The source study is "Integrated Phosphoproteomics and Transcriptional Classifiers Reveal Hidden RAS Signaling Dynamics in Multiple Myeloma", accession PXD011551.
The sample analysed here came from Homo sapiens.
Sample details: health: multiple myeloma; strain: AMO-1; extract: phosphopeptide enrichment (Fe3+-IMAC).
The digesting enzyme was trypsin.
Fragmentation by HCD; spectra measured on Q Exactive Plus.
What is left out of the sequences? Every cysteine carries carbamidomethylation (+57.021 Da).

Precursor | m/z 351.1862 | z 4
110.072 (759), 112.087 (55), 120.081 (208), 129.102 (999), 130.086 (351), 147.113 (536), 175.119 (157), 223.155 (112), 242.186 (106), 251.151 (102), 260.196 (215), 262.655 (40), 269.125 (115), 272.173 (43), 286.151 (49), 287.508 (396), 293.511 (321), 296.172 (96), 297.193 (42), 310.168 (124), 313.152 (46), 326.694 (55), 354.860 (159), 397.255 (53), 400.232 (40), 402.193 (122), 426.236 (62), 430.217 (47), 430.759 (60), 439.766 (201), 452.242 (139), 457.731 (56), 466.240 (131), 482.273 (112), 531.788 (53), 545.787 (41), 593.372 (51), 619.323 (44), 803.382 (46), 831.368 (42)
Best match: LKS[+79.9663]DERPVHIK
Est. probability: 99%
PTMs: phosphorylation on S3 | Chemical formula: C58H101N18O20P | Monoisotopic mass: 1400.7177 Da | Intensity explained: 68% | Bond coverage: 7 of 10 | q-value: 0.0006 | Protein match: E3 ubiquitin-protein ligase TRIM33 (TRIM33, Q9UPN9) | Species: Homo sapiens | Observed mass: 1400.716 Da
Ion assignments:
110.072: imm H
112.087: imm R-NH3
129.102: y1-H2O
130.086: y1-NH3
147.113: y1
223.155: int. HI-CO
242.186: b2
251.151: int. HI
260.196: y2
286.151: int. ER
293.511: y7+++
297.193: y5++
326.694: precursor-H3PO4++++
397.255: y3
426.236: b4-H3PO4
430.217: y10+++
430.759: y7-H2O++
439.766: y7++
482.273: int. ERPV
531.788: y9-H3PO4++
593.372: y5